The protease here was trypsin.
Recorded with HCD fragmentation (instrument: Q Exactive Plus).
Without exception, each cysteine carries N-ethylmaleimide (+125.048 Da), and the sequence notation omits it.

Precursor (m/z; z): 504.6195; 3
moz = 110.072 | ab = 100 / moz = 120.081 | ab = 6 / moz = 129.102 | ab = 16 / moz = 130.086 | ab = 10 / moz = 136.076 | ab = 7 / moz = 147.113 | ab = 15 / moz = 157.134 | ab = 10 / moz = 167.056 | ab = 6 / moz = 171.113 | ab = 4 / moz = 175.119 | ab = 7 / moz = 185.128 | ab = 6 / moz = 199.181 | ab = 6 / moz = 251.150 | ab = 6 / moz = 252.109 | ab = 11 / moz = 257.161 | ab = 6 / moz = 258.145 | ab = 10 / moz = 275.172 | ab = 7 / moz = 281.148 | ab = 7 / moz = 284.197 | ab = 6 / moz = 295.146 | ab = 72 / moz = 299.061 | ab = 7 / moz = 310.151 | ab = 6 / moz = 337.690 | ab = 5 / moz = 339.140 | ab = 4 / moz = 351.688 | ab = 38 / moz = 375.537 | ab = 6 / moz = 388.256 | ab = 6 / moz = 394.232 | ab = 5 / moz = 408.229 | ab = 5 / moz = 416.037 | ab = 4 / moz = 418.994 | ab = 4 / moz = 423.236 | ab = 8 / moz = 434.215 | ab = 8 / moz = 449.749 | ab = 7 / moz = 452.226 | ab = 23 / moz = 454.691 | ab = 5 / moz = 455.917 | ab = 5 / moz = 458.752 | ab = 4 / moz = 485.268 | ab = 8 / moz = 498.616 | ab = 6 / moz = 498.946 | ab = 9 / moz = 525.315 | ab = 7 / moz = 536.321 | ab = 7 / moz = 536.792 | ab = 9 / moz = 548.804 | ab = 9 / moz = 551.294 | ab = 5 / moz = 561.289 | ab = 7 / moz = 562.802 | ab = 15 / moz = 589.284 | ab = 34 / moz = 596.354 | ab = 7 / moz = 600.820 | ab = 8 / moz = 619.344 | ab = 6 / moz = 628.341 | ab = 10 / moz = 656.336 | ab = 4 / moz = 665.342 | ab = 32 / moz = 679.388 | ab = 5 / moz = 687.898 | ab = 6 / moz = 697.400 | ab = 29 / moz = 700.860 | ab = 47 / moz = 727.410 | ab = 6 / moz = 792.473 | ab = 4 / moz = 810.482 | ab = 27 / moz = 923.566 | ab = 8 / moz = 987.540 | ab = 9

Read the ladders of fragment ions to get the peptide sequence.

From precursor m/z 504.6195 and charge 3+, the neutral mass comes to 1510.837 Da.

The y series goes from the C-terminus, and its starting value is water plus a proton (19.018):
y1 147.113: +128.095 = K
y2 275.172: +128.059 = Q
y3 388.256: +113.084 = L/I
y4 525.315: +137.059 = H
y5 596.354: +71.039 = A
y6 697.400: +101.046 = T
y7 810.482: +113.082 = L/I
y8 923.566: +113.084 = L/I
Delta mass, final y ion to intact peptide (MH+): 588.28 = an unread stretch

b series (read from the N-terminus; start 1.007, a proton):
b2 252.109: +251.102 = a mass that would fit H + N
b3 339.140: +87.031 = S
b4 452.226: +113.086 = L/I
b5 589.284: +137.058 = H
b? 987.540: +398.256 = an unread stretch

Combined: {251.102}SLHLLTAHLQK. These steps give only the mass of each gap. L stands for leucine or isoleucine, which have the same mass.

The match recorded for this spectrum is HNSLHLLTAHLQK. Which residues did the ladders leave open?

- HN: calculated 251.102, observed 251.102
The whole peptide comes to 1510.837 Da, against 1510.837 measured.

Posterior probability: 0.99
Explained peaks: y1 (147.11); y2 (275.17); y3 (388.26); y4 (525.32); y5 (596.35); y6 (697.40); y7 (810.48); y8 (923.57); y12(2+) (687.90); b2 (252.11); b3 (339.14); b4 (452.23); b5 (589.28); b5(2+) (295.15); b6(2+) (351.69); b7(2+) (408.23); b8(2+) (458.75); b9 (987.54); b10(2+) (562.80); b11(2+) (619.34); y1-H2O (129.10); y1-NH3 (130.09); y2-H2O (257.16); y2-NH3 (258.15); y6-H2O (679.39); y7-H2O (792.47); b4-H2O (434.22); b8-H2O(2+) (449.75); b9-H2O(2+) (485.27); a5 (561.29); precursor-H2O(3+) (498.62); precursor-NH3(3+) (498.95); internal LH (251.15); internal TAH (310.15); internal LTAH (423.24); H immonium (110.07)